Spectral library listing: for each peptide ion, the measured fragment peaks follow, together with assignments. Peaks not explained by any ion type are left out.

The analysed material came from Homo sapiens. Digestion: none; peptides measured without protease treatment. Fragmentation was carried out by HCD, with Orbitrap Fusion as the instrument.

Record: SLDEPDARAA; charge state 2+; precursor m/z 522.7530
84.044 4 imm(E-H2O)
86.096 33 imm(L/I)
112.087 5 imm(R-NH3)
173.128 100 a2
201.123 38 b2
213.087 4 internal PD
228.145 4 internal AR
229.118 4 internal LD
245.077 13 internal DE
300.660 6 y6++
316.151 21 b3
317.194 4 y3
388.231 49 y4
427.181 4 b4-H2O
445.194 19 b4
478.225 4 b9++
503.259 7 y5
513.746 8 precursor-H2O++
600.311 92 y6
711.344 6 y7-H2O
729.354 24 y7
826.373 4 y8-H2O
844.381 75 y8
Reliability: 0.99

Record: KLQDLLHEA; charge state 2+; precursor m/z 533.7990
84.044 23 imm(E-H2O)
84.081 89 imm(K-NH3)
86.096 61 imm(L/I)
101.071 21 imm(Q)
102.055 6 imm(E)
110.071 100 imm(H)
201.087 21 y2-H2O
224.176 5 b2-H2O
242.187 6 b2
356.157 30 y3
357.177 19 internal LQD
424.754 18 b7++
469.241 5 y4
470.261 7 internal LQDL
485.272 7 b4
489.275 20 b8++
525.291 13 precursor-NH3++
582.326 6 y5
598.358 7 b5
683.446 6 a6
711.441 30 b6
808.388 9 y7-NH3
825.413 7 y7
848.499 11 b7
938.495 13 y8
Reliability: 0.98